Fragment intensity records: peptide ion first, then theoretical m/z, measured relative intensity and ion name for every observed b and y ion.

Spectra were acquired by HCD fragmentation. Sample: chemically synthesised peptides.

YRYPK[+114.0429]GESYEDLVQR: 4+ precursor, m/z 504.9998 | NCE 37
175.12 36 <y1>
201.63 5 <y3^2>
303.18 69 <y2>
320.17 23 <b2>
402.25 100 <y3>
411.72 4 <b5^2>
483.24 21 <b3>
504.75 4 <b7^2>
505.25 12 <y8^2>
515.33 35 <y4>
539.25 4 <b12^3>
548.26 7 <b8^2>
569.77 3 <y9^2>
580.29 4 <b4>
629.80 3 <b9^2>
630.36 42 <y5>
759.40 8 <y6>
822.43 17 <b5>
879.45 3 <b6>
1008.49 12 <b7>
1009.49 8 <y8>
1095.52 8 <b8>

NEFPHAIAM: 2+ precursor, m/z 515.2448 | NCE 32
150.06 100 <y1>
221.10 48 <y2>
244.09 50 <b2>
313.14 6 <b5^2>
334.18 2 <y3>
348.66 12 <b6^2>
391.16 20 <b3>
405.22 2 <y4>
542.28 26 <y5>
625.27 9 <b5>
639.33 42 <y6>
696.31 28 <b6>
786.40 26 <y7>
809.39 17 <b7>
880.43 10 <b8>
915.44 3 <y8>

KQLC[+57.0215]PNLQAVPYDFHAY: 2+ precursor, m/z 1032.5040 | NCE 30
257.16 5 <b2>
370.24 11 <b3>
390.18 33 <y3>
491.76 2 <b8^2>
527.28 3 <b9^2>
530.28 26 <b4>
537.25 21 <y4>
576.81 2 <b10^2>
652.27 8 <y5>
741.37 5 <b6>
767.87 2 <y13^2>
815.34 3 <y6>
847.89 2 <y14^2>
854.46 10 <b7>
906.45 27 <b15^2>
912.39 100 <y7>
941.97 22 <b16^2>
982.51 9 <b8>
1011.46 12 <y8>
1053.55 15 <b9>
1082.49 9 <y9>
1152.62 66 <b10>
1210.55 4 <y10>
1412.74 3 <b12>
1527.76 4 <b13>
1534.73 6 <y13>

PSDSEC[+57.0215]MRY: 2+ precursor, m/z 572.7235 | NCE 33
182.08 3 <y1>
185.09 15 <b2>
300.12 10 <b3>
338.18 3 <y2>
387.15 3 <b4>
469.22 4 <y3>
482.19 3 <b8^2>
516.19 2 <b5>
629.25 16 <y4>
758.30 10 <y5>
845.33 39 <y6>
960.35 47 <y7>
1047.39 100 <y8>

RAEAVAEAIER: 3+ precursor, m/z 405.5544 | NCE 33
175.12 35 <y1>
209.13 4 <y3^2>
228.15 2 <b2>
244.65 1 <y4^2>
304.16 29 <y2>
357.19 32 <b3>
417.25 33 <y3>
428.23 100 <b4>
488.28 71 <y4>
527.29 64 <b5>
598.33 31 <b6>
617.33 36 <y5>
688.36 32 <y6>
727.37 13 <b7>
798.41 2 <b8>

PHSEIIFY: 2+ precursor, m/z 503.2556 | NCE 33
182.08 78 <y1>
235.12 44 <b2>
322.15 8 <b3>
329.15 54 <y2>
451.19 47 <b4>
564.28 100 <b5>
677.36 59 <b6>
824.43 9 <b7>